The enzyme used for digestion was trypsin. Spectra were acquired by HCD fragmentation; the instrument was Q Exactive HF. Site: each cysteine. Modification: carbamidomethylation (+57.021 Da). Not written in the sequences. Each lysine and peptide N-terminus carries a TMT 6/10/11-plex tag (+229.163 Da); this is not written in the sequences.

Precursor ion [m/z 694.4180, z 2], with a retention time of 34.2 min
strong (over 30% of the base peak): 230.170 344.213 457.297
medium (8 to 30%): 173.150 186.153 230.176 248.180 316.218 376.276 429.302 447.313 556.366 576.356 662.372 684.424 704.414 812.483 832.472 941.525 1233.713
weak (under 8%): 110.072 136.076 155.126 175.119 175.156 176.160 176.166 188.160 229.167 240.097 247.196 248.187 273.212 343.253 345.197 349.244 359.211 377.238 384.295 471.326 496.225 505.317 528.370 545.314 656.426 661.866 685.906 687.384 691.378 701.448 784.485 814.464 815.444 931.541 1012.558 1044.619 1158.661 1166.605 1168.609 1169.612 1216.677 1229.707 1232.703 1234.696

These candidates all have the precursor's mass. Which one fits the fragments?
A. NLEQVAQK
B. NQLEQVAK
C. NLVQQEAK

Answer C: NLVQQEAK.

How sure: very high
Annotation: 376.276 y1 +K, 447.313 y2 +A, 576.356 y3 +E, 704.414 y4 +Q, 832.472 y5 +Q, 931.541 y6 +V, 1044.619 y7 +L, 344.213 b1 +N, 457.297 b2 +L, 556.366 b3 +V, 684.424 b4 +Q, 812.483 b5 +Q, 941.525 b6 +E, 1012.558 b7 +A, 687.384 y4-NH3, 814.464 y5-H2O, 815.444 y5-NH3, 316.218 a1, 429.302 a2, 528.370 a3, 656.426 a4, 784.485 a5, 685.906 p-NH3++, 230.170 tag ion